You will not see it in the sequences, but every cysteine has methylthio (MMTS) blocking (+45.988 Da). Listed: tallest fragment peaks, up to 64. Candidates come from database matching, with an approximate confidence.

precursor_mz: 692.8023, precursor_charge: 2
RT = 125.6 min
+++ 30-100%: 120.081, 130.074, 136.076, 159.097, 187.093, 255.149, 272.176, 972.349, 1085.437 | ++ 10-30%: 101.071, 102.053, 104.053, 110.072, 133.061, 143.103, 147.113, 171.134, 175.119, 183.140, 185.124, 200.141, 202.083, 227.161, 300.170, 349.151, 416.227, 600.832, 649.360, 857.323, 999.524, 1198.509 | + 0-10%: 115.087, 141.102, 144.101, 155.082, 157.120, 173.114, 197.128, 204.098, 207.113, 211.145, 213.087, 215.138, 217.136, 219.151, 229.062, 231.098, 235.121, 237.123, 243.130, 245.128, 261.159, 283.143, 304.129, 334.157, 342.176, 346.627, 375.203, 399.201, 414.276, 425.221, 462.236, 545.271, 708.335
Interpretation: WILDCYEGPSR
ID confidence: near certain
Modified residues: only the fixed ones
Theoretical neutral mass: 1383.5951 Da
Precursor mass error: -3.7 ppm
Explained intensity: 38%
Cleavages seen: 8 of 10
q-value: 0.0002
Peak assignments: 175.12 y1+; 416.23 y4+; 545.27 y5+; 708.34 y6+; 857.32 y7+; 972.35 y8+; 1085.44 y9+; 1198.51 y10+; 300.17 b2+; 245.13 y2-NH3+; 342.18 y3-NH3+; 399.20 y4-NH3+; 272.18 a2+; 102.05 imm E; 136.08 imm Y

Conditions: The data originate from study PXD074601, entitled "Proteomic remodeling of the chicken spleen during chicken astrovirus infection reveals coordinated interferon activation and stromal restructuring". The sample is from Gallus gallus. The enzyme used for digestion was trypsin. The instrument was Q Exactive.